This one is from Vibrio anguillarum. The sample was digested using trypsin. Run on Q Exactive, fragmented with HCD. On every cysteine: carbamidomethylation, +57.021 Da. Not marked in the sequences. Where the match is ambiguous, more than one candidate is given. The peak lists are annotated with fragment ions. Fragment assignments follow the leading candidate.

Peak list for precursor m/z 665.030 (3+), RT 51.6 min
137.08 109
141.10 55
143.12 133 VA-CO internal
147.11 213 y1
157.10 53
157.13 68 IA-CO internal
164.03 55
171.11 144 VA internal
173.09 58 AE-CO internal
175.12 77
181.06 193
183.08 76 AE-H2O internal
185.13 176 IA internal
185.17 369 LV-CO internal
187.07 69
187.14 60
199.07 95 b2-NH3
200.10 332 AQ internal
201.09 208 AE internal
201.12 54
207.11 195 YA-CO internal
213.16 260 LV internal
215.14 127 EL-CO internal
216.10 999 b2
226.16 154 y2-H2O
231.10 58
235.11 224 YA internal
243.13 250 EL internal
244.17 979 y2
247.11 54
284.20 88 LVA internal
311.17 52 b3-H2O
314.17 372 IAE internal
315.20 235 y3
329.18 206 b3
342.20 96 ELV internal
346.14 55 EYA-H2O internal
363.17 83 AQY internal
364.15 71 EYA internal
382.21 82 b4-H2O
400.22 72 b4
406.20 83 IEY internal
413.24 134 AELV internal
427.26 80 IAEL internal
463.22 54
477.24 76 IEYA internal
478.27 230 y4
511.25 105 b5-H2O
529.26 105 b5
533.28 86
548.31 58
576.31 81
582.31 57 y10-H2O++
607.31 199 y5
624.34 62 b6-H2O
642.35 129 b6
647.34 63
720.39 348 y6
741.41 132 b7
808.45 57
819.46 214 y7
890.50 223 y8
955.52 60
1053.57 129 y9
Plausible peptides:
1. SQIAELVAQYAVIEYAPK 99%
Mods: none | Elemental formula: C92H145N21O28